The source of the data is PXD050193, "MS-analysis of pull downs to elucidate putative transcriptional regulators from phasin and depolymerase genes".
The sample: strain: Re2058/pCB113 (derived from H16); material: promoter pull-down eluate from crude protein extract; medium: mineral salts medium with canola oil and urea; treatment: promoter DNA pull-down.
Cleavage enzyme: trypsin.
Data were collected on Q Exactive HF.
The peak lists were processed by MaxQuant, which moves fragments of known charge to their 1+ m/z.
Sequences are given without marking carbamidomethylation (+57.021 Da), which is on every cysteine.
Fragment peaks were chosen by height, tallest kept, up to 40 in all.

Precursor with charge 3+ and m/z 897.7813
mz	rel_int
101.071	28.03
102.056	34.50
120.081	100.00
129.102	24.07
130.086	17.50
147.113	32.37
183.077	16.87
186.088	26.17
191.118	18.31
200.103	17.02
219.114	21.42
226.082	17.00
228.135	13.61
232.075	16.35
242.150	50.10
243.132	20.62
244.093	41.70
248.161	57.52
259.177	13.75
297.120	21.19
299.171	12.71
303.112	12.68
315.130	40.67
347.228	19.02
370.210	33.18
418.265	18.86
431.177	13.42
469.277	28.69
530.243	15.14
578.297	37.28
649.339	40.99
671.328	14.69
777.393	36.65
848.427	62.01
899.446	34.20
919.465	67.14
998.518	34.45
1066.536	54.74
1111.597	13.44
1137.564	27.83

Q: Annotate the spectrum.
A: 147.113: y1 +K; 248.161: y2 +T; 347.228: y3 +V; 418.265: y4 +A; 578.297: y5 +C; 649.339: y6 +A; 777.393: y7 +Q; 848.427: y8 +A; 919.465: y9 +A; 1066.536: y10 +F; 1137.564: y11 +A; 242.150: b3 +AGL; 370.210: b4 +Q; 469.277: b5 +V; 671.328: b7 +SD; 899.446: b9 +LD; 998.518: b10 +V; 1111.597: b11 +I; 129.102: y1-H2O; 130.086: y1-NH3; 101.071: a2; 186.088: internal AN; 191.118: internal AF-CO; 200.103: internal AQ; 219.114: internal AF; 226.082: internal NE-H2O; 228.135: internal QV; 232.075: internal AC; 243.132: internal IE; 244.093: internal NE; 297.120: internal EAN-H2O; 299.171: internal GLQ; 303.112: internal ACA; 315.130: internal EAN; 431.177: internal SDLD; 102.056: imm E; 120.081: imm F

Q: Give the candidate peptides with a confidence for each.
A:
1. AGLQVSDLDVIEANEAFAAQACAVTK: very high

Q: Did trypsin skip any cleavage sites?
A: No missed cleavages.

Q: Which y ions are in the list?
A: y1, y2, y3, y4, y5, y6, y7, y8, y9, y10 and y11.

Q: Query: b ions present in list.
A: b3, b4, b5, b7, b9, b10 and b11.

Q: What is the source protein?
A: Beta-ketothiolase BktB (bktB, Q0KBP1), residues 305 to 330.